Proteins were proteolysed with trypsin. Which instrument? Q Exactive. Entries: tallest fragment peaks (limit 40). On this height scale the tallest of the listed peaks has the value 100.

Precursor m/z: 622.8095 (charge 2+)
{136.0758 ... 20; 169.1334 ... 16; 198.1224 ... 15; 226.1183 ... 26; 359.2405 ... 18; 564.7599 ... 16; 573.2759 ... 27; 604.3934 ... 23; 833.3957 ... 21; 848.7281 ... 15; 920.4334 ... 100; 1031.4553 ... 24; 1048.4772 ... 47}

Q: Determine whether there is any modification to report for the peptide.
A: No reportable modification.

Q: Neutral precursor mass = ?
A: Result 1243.604 Da; calc: (m/z − 1.00728) × 2.

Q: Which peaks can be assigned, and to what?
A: {"y3 +LRA": 359.2405, "y7": 833.3957, "y8 +S": 920.4334, "y10 2+ +PQ": 573.2759, "y10-NH3 2+": 564.7599, "a2": 169.1334, "internal PQ-CO": 198.1224, "internal PQ": 226.1183}

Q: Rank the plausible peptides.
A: VPQSTDEELRA - confident

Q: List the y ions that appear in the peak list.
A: y3, y7, y8 and y10.

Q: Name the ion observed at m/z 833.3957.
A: mz=833.3957; ion=y7; description=the last 7 residues (TDEELRA), charge 1+